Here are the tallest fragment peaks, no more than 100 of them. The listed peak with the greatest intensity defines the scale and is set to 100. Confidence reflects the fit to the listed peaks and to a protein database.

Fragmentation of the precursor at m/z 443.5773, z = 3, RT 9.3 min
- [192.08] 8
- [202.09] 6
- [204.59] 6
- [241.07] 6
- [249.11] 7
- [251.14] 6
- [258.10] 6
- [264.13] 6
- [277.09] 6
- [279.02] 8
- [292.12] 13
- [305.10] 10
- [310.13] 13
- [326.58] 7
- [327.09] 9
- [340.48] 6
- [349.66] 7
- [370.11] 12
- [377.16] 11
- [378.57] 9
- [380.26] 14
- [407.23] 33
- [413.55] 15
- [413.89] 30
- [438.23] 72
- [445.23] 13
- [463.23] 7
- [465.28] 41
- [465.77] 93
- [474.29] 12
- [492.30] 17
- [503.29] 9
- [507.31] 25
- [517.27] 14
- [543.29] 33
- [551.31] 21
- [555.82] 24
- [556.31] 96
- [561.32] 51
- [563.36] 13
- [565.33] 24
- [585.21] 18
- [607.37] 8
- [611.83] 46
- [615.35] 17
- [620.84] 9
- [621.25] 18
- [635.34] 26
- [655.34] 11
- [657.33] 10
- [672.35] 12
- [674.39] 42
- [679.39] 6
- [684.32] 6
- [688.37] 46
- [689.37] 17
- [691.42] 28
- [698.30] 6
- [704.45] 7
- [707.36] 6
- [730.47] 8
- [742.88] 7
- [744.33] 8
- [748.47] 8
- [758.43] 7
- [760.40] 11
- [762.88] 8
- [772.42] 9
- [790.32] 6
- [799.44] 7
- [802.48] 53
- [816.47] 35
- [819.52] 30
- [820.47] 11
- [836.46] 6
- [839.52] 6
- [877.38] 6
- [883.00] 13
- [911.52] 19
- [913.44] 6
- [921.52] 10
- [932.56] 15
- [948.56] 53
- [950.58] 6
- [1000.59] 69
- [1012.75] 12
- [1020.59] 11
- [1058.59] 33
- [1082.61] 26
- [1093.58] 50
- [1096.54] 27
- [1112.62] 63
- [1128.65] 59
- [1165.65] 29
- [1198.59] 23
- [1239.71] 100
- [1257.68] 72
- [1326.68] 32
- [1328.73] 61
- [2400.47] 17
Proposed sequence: AEQALKHLKQY
Estimated confidence: 50%
Next best: AEQAIKHLKQY (prob. 50%)
I/L variants: identical fragment masses.
Observed mass: 1327.710 Da
What each peak is (first sequence): 292.12 [y2-H2O], 310.13 [y2], 438.23 [y3], 465.28 [y7²⁺], 492.30 [y8-NH3²⁺], 551.31 [y4], 556.31 [y9-NH3²⁺], 565.33 [b10-H2O²⁺], 620.84 [y10-NH3²⁺], 688.37 [y5], 689.37 [y5+i], 760.40 [b7-H2O], 799.44 [y6-NH3], 816.47 [y6], 1000.59 [y8], 1128.65 [y9], 1239.71 [y10-H2O], 1257.68 [y10], 1328.73 [precursor]

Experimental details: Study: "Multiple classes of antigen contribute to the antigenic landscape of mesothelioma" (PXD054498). The analysed material came from Homo sapiens. Experimental condition: material: pleural effusion cells; clinical group: epithelioid malignant pleural mesothelioma; extract: HLA class I peptides (W6/32 immunoprecipitation). The experiment did not involve protease digestion of the sample. The peptides were measured on Bruker Daltonics timsTOF series.